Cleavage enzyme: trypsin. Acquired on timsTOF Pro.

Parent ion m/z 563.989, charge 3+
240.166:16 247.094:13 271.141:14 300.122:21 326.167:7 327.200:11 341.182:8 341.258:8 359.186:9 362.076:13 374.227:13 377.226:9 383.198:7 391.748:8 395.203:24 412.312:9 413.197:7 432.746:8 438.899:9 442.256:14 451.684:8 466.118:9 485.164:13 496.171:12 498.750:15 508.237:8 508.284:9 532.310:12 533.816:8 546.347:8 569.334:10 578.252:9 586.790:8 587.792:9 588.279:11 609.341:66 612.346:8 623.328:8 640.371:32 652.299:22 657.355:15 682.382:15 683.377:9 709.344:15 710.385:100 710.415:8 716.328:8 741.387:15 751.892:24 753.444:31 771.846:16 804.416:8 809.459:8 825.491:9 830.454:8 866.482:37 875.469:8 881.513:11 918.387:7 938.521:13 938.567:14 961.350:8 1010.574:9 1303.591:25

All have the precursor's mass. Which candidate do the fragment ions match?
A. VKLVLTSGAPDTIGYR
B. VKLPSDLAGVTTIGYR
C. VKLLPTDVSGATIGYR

VKLPSDLAGVTTIGYR, choice B.

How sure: 99%
Matched peaks:
300.12	int. PSD
341.26	b(3)
377.23	b(7)++
395.20	y(3)
432.75	b(9)-NH3++
508.28	y(4)
532.31	b(11)-H2O++
609.34	y(5)
623.33	b(6)-NH3
640.37	b(6)
710.39	y(6)
753.44	b(7)
809.46	y(7)
866.48	y(8)
881.51	b(9)